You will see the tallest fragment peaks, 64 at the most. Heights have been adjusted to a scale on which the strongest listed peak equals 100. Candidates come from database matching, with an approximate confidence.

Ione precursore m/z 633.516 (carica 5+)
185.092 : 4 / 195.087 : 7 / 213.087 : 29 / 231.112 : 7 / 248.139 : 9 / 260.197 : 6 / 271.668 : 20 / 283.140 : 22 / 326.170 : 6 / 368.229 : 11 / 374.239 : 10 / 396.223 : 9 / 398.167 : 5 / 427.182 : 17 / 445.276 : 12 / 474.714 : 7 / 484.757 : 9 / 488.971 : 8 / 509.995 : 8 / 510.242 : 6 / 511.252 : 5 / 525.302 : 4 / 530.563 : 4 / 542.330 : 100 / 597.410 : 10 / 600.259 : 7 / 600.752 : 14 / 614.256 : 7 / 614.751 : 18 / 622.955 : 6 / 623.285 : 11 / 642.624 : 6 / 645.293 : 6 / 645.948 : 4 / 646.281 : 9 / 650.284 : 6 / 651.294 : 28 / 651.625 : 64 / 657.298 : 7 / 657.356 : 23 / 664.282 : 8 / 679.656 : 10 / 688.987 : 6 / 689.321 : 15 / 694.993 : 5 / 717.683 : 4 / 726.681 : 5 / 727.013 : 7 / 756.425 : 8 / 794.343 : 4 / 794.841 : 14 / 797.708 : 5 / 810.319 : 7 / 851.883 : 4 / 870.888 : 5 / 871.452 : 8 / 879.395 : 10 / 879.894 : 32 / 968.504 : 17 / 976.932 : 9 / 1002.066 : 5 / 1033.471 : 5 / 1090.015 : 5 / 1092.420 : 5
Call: QFGQHNDHSGHVFNLGHGILPDVDPANLK
Match confidence: 0.90
Monoisotopic mass: 3162.5384 Da
Share of listed intensity explained: 60%
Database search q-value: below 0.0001
Source protein: Uroporphyrinogen decarboxylase (hemE, Q8KAW2)
Position in protein: 309-337
Species: Chlorobaculum tepidum
Precursor neutral mass: 3162.544 Da
Fragment annotation: internal PD-CO 185.092 | internal GH 195.087 | internal PD 213.087 | a2 248.139 | y2 260.197 | y5++ 271.668 | internal PAN 283.140 | internal LPD 326.170 | y3 374.239 | internal PANL 396.223 | internal DPAN 398.167 | internal PDVD 427.182 | y4 445.276 | y9++ 484.757 | y5-NH3 525.302 | y5 542.330 | b11-H2O++ 614.256 | b11-NH3++ 614.751 | b18+++ 657.298 | y6 657.356 | b12-NH3++ 664.282 | b19+++ 694.993 | y7 756.425 | b14-H2O++ 794.343 | b14-NH3++ 794.841 | b7-NH3 810.319 | y8 871.452 | b16-H2O++ 879.395 | b16-NH3++ 879.894 | y9 968.504 | b18-NH3++ 976.932 | b19-NH3++ 1033.471 | b20-NH3++ 1090.015

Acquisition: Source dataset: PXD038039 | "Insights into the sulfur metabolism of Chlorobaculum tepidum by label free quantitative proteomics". Source organism: Chlorobaculum tepidum TLS. Sample details: material: whole cell lysate; time: 20 hours post incubation. The proteins underwent trypsin digestion. The data were collected using HCD fragmentation.